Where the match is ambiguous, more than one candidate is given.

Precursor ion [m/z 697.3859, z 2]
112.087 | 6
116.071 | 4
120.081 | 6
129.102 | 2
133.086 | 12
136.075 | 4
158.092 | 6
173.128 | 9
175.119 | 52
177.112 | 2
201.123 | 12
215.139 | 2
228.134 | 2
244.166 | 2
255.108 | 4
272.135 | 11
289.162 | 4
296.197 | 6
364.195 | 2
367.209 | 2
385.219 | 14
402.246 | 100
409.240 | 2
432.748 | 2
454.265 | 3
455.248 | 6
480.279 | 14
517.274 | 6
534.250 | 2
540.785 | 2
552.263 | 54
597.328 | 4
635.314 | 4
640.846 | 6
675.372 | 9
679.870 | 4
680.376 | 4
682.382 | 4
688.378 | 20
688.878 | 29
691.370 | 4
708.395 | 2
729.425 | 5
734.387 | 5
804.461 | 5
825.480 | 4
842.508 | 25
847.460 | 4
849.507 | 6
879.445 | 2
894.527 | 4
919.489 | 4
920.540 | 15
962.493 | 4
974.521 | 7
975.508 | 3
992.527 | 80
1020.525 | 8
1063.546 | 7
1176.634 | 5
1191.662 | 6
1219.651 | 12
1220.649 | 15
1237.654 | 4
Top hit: LSLTDIVIDINR and a sodium ion in place of a proton (+21.982 Da), position not fixed by the fragments
How sure: good
Measured neutral mass: 1392.757 Da
Identified fragments: 112.09 = imm(R-NH3); 158.09 = y1-NH3+; 173.13 = a2+; 175.12 = y1+; 201.12 = b2+; 215.14 = internal-LT; 228.13 = internal-IN; 272.14 = y2-NH3+; 289.16 = y2+; 296.20 = b3-H2O+; 385.22 = y3-NH3+; 402.25 = y3+; 517.27 = y4+; 534.25 = b5-H2O+; 540.79 = y9++; 552.26 = b5+; 597.33 = y10++; 640.85 = y11++; 688.38 = precursor-H2O++; 688.88 = precursor-NH3++; 729.43 = y6+; 825.48 = y7-NH3+; 842.51 = y7+; 962.49 = y8-NH3+; 974.52 = b9-H2O+; 992.53 = b9+; 1063.55 = y9-NH3+; 1191.66 = a11+; 1219.65 = b11+; 1220.65 = b11+ iso1

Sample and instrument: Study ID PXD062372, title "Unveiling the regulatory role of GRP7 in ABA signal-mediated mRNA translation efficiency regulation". Source species: Arabidopsis thaliana. Anti-FLAG immunoprecipitation from three-day-old seedlings; elution in SDS buffer, Coomassie gel, in-gel DTT reduction, iodoacetamide alkylation, trypsin digestion, acetonitrile peptide extraction; nanoLC-MS/MS on Q Exactive. The sample: material: seedlings, 3 days old; strain: Col-0; genotype: pACTIN2::FLAG-eL18y transgenic; extract: anti-FLAG immunoprecipitate; method: in-gel digest, nanoLC-MS/MS Q Exactive. The sample was digested using trypsin. Fragmentation method: HCD.